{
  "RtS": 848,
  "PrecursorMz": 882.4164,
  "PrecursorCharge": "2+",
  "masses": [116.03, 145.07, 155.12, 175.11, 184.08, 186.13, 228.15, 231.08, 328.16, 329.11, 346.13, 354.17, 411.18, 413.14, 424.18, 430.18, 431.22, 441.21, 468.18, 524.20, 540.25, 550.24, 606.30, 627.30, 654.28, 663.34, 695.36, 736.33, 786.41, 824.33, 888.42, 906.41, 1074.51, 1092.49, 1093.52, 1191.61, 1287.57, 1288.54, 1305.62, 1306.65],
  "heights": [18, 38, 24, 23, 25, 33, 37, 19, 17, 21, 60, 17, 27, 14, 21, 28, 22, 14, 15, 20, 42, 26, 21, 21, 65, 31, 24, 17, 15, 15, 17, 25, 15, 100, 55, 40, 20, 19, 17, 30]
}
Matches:
* SGNSINVSVENINDSSK (90%)
Modifications: none; Monoisotopic mass: 1762.8333 Da; Explained intensity: 35%; Bonds covered: 7 of 16; Source protein: Dihydrolipoyl dehydrogenase (LOC102655391, A0A7M7MTH1); Observed mass: 1762.818 Da; Order not shown by the fragments: S1-S4, S8-V9, E10-N11, N13-K17
Peak annotations: b4-NH3+ 329.11; b4+ 346.13; b5-H2O+ 441.21; y5+ 550.24; y6+ 663.34; y8-H2O+ 888.42; y8+ 906.41; y10-H2O+ 1074.51; y10+ 1092.49; y11+ 1191.61; y12-H2O+ 1287.57; y12+ 1305.62

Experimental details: Organism(s): Apis mellifera. Proteolysis: trypsin.